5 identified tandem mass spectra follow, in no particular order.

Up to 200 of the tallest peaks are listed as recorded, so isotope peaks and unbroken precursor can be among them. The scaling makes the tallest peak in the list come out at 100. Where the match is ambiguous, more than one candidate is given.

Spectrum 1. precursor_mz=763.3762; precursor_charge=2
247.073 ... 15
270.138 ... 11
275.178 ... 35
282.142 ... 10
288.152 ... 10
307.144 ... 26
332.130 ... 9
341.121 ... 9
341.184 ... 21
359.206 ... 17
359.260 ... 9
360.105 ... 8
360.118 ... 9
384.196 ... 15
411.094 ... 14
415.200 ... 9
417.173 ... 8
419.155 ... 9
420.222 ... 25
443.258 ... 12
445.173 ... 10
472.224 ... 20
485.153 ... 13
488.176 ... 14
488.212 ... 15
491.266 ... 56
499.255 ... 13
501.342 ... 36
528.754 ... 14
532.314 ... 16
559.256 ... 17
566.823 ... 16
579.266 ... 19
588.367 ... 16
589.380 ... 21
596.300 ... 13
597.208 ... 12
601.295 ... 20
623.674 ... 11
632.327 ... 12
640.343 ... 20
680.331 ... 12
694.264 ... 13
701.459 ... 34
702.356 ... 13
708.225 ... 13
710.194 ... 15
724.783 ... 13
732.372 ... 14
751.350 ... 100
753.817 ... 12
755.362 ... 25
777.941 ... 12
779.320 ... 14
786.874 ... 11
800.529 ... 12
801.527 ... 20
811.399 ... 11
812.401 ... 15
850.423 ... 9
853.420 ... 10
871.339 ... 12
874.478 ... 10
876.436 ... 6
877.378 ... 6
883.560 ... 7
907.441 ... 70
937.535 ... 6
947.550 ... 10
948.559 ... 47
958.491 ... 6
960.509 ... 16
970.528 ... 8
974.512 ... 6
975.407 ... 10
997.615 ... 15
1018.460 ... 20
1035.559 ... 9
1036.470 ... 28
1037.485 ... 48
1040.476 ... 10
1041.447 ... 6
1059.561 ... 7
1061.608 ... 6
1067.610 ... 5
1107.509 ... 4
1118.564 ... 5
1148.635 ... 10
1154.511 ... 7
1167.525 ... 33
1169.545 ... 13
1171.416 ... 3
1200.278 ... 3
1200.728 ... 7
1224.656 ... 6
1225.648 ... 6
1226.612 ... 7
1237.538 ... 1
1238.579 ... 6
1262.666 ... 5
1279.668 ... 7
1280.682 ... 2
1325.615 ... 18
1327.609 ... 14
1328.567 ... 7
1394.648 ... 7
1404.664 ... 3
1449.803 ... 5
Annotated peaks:
* 247.073 = b2
* 360.105 = b3-H2O
* 501.342 = y4
* 588.367 = y5
* 640.343 = y11(2+)
* 701.459 = y6
* 708.225 = b6-H2O
* 800.529 = y7
* 883.560 = y8-CH4SO
* 947.550 = y8
* 1061.608 = y9
* 1148.635 = y10
* 1262.666 = y11-NH3
* 1279.668 = y11
* 1280.682 = y11 iso1
Leading candidate: MDMSNM(+15.99)VLSLIQK
Reliability: probable, 90%
Theoretical neutral mass: 1524.7350 Da

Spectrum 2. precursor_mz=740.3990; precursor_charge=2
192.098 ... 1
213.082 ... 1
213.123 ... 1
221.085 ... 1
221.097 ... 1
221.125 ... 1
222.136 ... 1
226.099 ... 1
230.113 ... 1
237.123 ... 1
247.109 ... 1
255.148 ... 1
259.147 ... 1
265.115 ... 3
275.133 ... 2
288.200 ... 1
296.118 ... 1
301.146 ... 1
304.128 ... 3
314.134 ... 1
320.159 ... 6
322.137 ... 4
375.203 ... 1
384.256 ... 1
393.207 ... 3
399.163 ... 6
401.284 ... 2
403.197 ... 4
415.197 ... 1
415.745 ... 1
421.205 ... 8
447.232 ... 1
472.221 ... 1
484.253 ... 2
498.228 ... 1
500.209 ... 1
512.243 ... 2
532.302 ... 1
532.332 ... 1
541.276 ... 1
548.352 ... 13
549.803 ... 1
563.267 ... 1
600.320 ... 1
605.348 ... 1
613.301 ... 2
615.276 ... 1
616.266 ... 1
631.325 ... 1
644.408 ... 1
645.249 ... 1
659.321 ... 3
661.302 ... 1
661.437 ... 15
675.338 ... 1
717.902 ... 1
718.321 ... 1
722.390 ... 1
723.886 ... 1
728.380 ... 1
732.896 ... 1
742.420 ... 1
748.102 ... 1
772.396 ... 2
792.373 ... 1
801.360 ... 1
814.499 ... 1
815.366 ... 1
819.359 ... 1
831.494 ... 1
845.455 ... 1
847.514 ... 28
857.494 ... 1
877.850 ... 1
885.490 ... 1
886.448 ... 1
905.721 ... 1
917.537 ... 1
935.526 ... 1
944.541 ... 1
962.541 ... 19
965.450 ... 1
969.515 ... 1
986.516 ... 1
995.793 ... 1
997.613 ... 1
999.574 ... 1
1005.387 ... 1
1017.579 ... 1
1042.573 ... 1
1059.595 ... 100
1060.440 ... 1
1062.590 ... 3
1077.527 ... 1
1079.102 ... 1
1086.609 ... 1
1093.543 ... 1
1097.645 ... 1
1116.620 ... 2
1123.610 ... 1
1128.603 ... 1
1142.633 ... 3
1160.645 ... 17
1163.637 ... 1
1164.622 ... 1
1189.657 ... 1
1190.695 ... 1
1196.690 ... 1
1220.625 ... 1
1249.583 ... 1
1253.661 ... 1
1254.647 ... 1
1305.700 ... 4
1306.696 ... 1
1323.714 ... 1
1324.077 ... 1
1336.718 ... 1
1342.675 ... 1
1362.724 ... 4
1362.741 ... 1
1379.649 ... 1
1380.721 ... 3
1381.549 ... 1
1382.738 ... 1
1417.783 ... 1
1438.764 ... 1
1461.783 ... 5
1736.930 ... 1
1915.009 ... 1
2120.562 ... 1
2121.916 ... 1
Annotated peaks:
* 237.123 = int(YT-CO)
* 265.115 = int(YT)
* 288.200 = y2
* 304.128 = int(GYT-H2O)
* 314.134 = int(TPD)
* 320.159 = b3
* 322.137 = int(GYT)
* 384.256 = y3-NH3
* 399.163 = int(PDW)
* 401.284 = y3
* 403.197 = b4-H2O
* 415.197 = int(DWI)
* 415.745 = y6-NH3(2+)
* 421.205 = b4
* 500.209 = int(TPDW)
* 548.352 = y4
* 615.276 = b6-H2O
* 644.408 = y5-NH3
* 661.437 = y5
* 772.396 = int(PDWIFL)
* 801.360 = b7-H2O
* 819.359 = b7
* 847.514 = y6
* 962.541 = y7
* 1042.573 = y8-NH3
* 1059.595 = y8
* 1142.633 = y9-H2O
* 1160.645 = y9
* 1362.724 = y11-H2O
* 1380.721 = y11
Leading candidate: VGYTPDWIFLLR
Reliability: confident, 99%
Theoretical neutral mass: 1478.7922 Da

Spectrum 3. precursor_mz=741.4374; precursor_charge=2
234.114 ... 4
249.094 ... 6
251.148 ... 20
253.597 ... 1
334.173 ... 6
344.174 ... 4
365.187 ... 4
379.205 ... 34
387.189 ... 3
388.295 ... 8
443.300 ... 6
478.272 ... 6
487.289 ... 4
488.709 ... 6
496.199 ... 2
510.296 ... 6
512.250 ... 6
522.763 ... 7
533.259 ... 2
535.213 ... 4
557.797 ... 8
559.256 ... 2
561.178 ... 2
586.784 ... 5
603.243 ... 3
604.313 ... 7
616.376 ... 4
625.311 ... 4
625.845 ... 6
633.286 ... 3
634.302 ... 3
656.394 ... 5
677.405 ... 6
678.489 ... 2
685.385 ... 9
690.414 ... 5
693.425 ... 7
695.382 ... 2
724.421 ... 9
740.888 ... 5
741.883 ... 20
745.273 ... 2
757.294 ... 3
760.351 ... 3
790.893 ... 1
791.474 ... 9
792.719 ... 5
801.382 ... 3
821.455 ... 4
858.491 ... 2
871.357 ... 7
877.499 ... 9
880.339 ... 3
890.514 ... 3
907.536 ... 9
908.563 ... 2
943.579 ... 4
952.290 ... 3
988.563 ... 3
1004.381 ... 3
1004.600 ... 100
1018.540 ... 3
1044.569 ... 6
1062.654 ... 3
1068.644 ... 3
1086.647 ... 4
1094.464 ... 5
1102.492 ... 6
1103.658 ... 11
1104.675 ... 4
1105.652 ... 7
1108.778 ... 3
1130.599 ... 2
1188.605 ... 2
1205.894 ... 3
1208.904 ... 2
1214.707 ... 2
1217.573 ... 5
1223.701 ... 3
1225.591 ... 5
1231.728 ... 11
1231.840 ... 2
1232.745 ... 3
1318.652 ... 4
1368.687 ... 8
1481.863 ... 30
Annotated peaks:
* 251.148 = b2
* 379.205 = b3
* 478.272 = b4
* 616.376 = y11(2+)
* 656.394 = b6-H2O
* 695.382 = y6
* 890.514 = y8-NH3
* 907.536 = y8
* 943.579 = b8
* 1004.600 = y9
* 1086.647 = y10-NH3
* 1103.658 = y10
* 1214.707 = y11-NH3
* 1231.728 = y11
* 1481.863 = precursor
Leading candidate: LHQVPVLRPGTHK
Reliability: confident, 99%
Theoretical neutral mass: 1480.8627 Da; Protein: Leucine rich repeat containing 37A (Lrrc37a, B1AWG4); Protein's organism: Mus musculus

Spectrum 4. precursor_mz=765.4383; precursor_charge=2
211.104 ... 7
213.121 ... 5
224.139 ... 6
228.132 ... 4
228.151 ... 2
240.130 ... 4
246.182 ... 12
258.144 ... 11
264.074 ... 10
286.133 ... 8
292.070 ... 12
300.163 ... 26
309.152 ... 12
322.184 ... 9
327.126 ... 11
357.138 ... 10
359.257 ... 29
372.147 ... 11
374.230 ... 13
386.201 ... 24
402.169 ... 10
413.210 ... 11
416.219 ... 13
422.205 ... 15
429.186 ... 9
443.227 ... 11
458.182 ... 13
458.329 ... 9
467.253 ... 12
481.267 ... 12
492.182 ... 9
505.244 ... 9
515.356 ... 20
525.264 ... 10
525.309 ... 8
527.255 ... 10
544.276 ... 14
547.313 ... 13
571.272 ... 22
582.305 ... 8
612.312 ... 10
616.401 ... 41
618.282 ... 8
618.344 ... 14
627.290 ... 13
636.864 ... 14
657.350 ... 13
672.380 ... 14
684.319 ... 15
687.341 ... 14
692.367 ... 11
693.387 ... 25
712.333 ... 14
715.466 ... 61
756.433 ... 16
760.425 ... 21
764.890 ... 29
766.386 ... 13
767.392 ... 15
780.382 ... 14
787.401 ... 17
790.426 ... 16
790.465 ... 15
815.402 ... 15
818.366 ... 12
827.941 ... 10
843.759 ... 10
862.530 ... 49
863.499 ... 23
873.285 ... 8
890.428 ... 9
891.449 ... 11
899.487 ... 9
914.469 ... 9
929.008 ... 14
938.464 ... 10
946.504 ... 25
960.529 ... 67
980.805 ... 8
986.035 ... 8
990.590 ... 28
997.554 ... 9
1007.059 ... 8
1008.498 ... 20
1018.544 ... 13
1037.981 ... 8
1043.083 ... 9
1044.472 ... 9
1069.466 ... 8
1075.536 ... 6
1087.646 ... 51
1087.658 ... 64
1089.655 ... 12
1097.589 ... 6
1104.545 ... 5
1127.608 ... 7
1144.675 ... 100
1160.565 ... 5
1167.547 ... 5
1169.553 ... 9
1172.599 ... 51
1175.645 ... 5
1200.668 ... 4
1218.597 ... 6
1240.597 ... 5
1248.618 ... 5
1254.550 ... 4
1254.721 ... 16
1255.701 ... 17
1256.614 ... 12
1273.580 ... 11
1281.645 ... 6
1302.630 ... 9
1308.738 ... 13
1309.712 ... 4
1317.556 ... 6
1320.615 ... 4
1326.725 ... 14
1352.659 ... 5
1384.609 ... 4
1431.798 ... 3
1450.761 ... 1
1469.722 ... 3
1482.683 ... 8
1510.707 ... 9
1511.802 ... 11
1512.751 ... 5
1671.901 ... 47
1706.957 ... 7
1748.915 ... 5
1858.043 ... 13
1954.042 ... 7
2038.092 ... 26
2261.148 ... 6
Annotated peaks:
* 240.130 = b3-H2O
* 246.182 = y2
* 258.144 = b3
* 359.257 = y3
* 386.201 = b4
* 443.227 = b5
* 458.329 = y4
* 515.356 = y5
* 616.401 = y6
* 636.864 = y12(2+)
* 672.380 = y13(2+)
* 715.466 = y7
* 756.433 = precursor-H2O(2+)
* 787.401 = a8
* 815.402 = b8
* 862.530 = y8
* 914.469 = b9
* 990.590 = y9
* 1087.646 = y10
* 1144.675 = y11
* 1254.721 = y12-H2O
* 1255.701 = y12-NH3
* 1326.725 = y13-NH3
Leading candidate: VSAQGPQFVTGVIVK
Reliability: confident, 99%
Theoretical neutral mass: 1528.8613 Da; Protein: La-related protein 7 (Larp7, Q05CL8); Protein's organism: Mus musculus

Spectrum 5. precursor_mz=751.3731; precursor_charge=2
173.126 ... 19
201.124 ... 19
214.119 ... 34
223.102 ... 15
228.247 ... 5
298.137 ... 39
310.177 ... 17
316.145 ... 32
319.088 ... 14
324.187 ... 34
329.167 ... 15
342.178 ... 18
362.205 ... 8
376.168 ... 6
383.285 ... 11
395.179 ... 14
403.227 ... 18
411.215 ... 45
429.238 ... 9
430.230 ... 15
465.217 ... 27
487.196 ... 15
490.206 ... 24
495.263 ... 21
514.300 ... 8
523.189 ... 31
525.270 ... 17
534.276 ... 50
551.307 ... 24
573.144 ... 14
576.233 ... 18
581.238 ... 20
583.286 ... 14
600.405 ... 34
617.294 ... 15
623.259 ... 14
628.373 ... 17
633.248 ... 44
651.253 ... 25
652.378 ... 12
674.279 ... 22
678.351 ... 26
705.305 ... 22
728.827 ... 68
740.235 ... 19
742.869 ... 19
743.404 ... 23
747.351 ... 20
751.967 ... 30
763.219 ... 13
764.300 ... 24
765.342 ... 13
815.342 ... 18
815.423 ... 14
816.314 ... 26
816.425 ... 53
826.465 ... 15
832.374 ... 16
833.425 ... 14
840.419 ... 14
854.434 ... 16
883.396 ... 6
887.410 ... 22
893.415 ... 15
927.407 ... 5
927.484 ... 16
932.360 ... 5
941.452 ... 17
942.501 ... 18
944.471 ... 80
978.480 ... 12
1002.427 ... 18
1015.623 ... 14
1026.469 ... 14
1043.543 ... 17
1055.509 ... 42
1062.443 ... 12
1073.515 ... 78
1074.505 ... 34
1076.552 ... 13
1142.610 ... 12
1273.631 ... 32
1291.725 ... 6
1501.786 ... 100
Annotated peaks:
* 201.124 = a2
* 298.137 = b3-H2O
* 310.177 = y2
* 316.145 = b3
* 429.238 = b4
* 652.378 = y5
* 742.869 = precursor-NH3(2+)
* 815.423 = y6
* 832.374 = b7-H2O
* 944.471 = y7
* 1055.509 = y8-H2O
* 1062.443 = b9-NH3
* 1073.515 = y8
* 1273.631 = y10
Leading candidate: DLSIEEYTQIYK
Reliability: confident, 99%
Theoretical neutral mass: 1500.7348 Da; Protein: Probable arginine--tRNA ligase, mitochondrial (Rars2, Q3U186); Protein's organism: Mus musculus

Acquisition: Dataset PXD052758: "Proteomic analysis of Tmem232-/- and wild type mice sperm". Organism(s): Mus musculus. Proteins were digested with trypsin. Instrument = timsTOF Pro. Fragments with a clear isotope pattern were recalculated as singly charged ions.